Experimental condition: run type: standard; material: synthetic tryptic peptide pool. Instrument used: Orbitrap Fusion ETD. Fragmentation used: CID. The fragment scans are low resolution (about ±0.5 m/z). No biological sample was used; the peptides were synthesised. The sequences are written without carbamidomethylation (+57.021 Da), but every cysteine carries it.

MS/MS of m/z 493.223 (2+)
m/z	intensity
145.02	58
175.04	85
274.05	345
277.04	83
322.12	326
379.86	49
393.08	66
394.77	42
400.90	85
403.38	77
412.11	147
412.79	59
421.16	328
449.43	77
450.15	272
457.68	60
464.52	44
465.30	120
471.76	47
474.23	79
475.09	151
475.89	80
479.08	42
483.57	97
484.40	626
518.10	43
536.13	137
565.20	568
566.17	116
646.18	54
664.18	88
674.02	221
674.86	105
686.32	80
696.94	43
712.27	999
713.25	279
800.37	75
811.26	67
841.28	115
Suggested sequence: SGEFDQFR - 99%
Modified residues: none | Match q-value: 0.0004 | Termini: one end was not made by the enzyme | Order not fixed by the main ion series: S1-G2
Peaks accounted for:
712.27 → y5
484.40 → prec-H2O++
565.20 → y4
274.05 → b3
421.16 → b4 or y6++
322.12 → y2
713.25 → y5 isotope
450.15 → y3
412.11 → y6-H2O++
536.13 → b5
566.17 → y4 isotope
841.28 → y6
664.18 → b6
175.04 → y1
811.26 → b7
393.08 → a4
145.02 → b2
646.18 → b6-H2O
518.10 → b5-H2O